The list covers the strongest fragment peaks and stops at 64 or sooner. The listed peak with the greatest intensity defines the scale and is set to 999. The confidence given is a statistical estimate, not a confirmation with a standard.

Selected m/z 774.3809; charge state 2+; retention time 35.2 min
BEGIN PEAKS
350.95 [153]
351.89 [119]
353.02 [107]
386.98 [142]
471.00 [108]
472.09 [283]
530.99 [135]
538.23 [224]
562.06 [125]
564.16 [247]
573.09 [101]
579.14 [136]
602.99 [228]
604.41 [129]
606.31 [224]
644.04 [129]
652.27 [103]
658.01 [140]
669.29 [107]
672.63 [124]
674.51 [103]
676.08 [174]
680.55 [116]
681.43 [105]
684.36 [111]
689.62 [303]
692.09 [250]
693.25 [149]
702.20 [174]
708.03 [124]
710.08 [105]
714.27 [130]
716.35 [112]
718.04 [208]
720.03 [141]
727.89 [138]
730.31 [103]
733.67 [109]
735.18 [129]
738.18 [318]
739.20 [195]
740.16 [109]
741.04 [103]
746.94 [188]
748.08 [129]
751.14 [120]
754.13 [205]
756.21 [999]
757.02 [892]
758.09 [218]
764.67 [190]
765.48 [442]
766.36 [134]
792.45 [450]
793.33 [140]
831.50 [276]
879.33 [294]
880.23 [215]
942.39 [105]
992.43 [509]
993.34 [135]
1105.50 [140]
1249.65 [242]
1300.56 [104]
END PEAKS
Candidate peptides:
  AVQGSILSGEGGDETK, secure, 99%
Modifications: none; Monoisotopic mass: 1546.7475 Da; Mass error: -0.2 ppm; Explained intensity: 37%; Backbone bonds with an ion: 9 of 15; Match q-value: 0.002; Measured neutral mass: 1546.747 Da; Termini: one end was not made by the enzyme; Order taken from the database: A1-V2, G4-S5, G11-E14, T15-K16
Interpreted peaks: 756.21 b8, 992.43 y10, 792.45 y8, 765.48 precursor-H2O^2+, 689.62 y14^2+, 879.33 y9, 1249.65 y13, 606.31 y6, 538.23 b6-H2O, 1105.50 y11, 793.33 y8 13C, 993.34 y10 13C, 735.18 y7, 669.29 b7, 942.39 b10, 1300.56 b14, 652.27 b7-NH3

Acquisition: Digestion enzyme: trypsin. Fragmentation = CID. Fragment masses are of low resolution, good to about 0.5 m/z.